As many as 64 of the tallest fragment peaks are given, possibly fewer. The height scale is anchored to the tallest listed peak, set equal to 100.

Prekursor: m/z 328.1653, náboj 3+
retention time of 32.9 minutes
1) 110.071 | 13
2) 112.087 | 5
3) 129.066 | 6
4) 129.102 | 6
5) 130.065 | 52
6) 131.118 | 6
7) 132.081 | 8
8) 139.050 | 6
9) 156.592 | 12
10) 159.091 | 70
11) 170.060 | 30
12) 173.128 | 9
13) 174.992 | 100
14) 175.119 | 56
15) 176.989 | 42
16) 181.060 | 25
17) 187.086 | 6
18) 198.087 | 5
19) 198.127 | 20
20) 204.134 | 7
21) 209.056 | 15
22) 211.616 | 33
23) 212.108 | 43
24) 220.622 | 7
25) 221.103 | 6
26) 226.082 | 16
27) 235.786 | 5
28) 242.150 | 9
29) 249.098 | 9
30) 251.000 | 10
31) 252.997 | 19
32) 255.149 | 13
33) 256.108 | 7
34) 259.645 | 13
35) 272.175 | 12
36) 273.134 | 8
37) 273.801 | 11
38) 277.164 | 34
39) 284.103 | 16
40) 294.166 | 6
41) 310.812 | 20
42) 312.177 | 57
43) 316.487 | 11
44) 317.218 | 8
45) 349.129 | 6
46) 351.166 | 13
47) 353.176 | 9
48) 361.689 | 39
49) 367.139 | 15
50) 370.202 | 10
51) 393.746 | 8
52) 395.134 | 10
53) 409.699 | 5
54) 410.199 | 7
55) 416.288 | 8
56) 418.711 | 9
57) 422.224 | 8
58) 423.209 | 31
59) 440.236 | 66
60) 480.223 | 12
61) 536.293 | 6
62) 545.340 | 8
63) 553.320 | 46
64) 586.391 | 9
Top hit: ENWLQHR 99%
PTMs: none
Chemical formula: C43H63N15O12
Precursor error: -4.1 ppm
Share of listed intensity explained: 45%
Bonds covered: 5 of 6
Protein match: Rap guanine nucleotide exchange factor 5 (RAPGEF5, Q92565)
Residues whose order the peaks leave open: E1-N2
Fragment assignments:
159.091  Imm-W
440.236  y3
312.177  y2
175.119  y1
553.320  y4
212.108  y3-NH3(2+)
361.689  y5-NH3(2+)
277.164  y4(2+)
423.209  y3-NH3
226.082  b2-H2O
110.071  Imm-H
156.592  y2(2+)
370.202  y5(2+)
418.711  y6-NH3(2+)
242.150  int. LQ
422.224  y3-H2O
220.622  y3(2+)
536.293  y4-NH3
294.166  y2-H2O
112.087  Imm-R-NH3

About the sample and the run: The specimen is from Homo sapiens. Protein digestion was performed with trypsin. Acquired with HCD fragmentation.